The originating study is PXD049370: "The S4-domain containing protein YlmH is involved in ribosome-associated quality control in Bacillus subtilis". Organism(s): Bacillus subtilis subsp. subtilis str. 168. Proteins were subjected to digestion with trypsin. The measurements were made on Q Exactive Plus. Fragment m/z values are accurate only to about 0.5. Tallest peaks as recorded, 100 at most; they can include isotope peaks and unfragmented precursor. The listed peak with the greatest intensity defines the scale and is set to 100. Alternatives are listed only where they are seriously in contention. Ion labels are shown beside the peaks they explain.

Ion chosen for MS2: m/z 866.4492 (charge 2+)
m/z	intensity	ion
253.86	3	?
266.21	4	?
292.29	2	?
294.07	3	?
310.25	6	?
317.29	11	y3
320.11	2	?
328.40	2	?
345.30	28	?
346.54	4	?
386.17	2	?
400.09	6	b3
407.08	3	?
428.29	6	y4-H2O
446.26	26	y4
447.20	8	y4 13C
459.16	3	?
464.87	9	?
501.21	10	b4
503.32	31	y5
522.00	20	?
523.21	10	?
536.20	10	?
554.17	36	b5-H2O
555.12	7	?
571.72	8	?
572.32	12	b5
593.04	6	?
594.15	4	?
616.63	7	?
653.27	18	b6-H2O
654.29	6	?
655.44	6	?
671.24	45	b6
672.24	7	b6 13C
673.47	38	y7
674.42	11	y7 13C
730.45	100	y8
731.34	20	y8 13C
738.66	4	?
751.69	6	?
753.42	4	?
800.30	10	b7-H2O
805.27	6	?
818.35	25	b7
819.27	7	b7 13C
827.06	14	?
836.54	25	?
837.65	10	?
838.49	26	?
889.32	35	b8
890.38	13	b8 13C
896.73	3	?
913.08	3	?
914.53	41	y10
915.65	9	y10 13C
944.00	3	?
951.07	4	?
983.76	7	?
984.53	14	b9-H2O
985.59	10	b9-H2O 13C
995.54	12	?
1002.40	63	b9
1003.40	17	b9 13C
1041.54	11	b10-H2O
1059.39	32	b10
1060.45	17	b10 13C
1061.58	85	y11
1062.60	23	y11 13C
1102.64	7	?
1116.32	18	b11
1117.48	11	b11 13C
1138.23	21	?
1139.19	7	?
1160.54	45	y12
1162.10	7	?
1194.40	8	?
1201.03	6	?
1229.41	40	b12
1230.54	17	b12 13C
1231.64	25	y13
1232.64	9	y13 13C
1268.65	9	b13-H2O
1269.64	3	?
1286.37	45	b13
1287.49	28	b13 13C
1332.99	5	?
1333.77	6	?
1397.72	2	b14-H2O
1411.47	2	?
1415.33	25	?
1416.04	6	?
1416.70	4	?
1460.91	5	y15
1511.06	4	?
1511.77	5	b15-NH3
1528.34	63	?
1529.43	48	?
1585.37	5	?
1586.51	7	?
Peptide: (ac)-NDQTAVFALGGLGEIGK [90%]
Elemental formula: C76H122N20O26 | Monoisotopic mass: 1730.8839 Da | Mass error: -0.0 ppm | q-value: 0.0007 | Protein match: Ribonuclease J1 (rnjA, Q45493) | Residues whose order the peaks leave open: N1-D2, I15-K17